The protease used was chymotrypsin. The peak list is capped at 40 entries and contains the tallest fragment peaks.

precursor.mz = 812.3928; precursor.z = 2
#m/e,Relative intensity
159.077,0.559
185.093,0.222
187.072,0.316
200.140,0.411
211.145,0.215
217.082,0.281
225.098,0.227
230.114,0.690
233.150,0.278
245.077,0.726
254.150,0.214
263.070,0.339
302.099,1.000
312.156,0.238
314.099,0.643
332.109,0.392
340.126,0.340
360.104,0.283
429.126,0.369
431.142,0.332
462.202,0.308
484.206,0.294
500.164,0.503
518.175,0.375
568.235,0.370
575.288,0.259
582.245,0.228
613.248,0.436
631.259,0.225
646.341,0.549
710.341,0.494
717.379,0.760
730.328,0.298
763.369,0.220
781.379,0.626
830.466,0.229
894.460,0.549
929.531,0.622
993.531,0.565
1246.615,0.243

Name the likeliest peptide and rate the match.
ADDESIVIAKM[Oxidation]DSTL - firm, 99%

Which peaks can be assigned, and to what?
  159.077 a2
  187.072 b2
  200.140 int AK
  217.082 int ES
  233.150 y2
  245.077 int DE
  263.070 int M[Oxidation]D
  302.099 b3
  314.099 int DES-H2O
  332.109 int DES
  360.104 int DDE
  431.142 b4
  462.202 int AKM[Oxidation]D
  500.164 b5-H2O
  518.175 b5
  582.245 y5
  613.248 b6-H2O
  631.259 b6
  646.341 y6-CH4SO
  710.341 y6
  717.379 y7-CH4SO
  730.328 b7
  763.369 y7-H2O
  781.379 y7
  830.466 y8-CH4SO
  894.460 y8
  929.531 y9-CH4SO
  993.531 y9

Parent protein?
Protein disulfide-isomerase 2 (pdi-2, Q17770), residues 411 to 425.

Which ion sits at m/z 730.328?
m/z 730.328 is b7: the first 7 residues (ADDESIV), charge 1+.

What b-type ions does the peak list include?
b2, b3, b4, b5, b6 and b7.